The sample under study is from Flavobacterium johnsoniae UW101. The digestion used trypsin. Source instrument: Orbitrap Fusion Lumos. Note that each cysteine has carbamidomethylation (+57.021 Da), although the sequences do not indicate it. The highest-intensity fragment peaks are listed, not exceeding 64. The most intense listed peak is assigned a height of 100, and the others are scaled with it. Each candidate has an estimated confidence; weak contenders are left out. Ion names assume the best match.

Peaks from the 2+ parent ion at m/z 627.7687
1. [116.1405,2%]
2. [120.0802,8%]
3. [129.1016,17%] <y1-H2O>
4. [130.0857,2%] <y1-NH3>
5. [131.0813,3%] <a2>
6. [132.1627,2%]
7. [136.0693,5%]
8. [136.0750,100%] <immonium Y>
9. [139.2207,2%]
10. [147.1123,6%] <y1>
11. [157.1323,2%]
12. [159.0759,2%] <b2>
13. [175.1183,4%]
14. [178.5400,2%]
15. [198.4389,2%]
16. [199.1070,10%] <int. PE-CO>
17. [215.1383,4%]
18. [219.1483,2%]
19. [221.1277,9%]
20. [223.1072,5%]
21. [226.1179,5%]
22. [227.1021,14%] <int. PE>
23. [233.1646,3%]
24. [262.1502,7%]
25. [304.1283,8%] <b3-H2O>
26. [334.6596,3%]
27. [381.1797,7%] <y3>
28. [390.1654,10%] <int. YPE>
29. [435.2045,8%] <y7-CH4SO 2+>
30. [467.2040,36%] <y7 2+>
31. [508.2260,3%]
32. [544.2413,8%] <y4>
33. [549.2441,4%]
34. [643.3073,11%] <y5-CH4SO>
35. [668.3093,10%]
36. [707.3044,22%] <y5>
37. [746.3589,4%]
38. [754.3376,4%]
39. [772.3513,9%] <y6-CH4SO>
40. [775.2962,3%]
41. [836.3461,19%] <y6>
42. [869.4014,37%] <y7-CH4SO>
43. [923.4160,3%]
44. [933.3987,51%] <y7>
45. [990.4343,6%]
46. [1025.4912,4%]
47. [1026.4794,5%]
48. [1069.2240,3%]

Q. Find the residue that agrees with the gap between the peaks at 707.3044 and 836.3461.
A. The match is glutamate (E): gap 129.0417, residue mass 129.0426.

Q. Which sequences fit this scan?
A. ASYPEYYM[Oxidation]SK
Confidence in the match: almost certain, 99%

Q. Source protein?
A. Phosphomannomutase (Fjoh_4504, A5FBA9), residues 371 to 380.

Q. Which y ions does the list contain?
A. y1, y3, y4, y5, y6 and y7.

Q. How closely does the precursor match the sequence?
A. m/z (calc) = 627.7710; error = -3.7 ppm.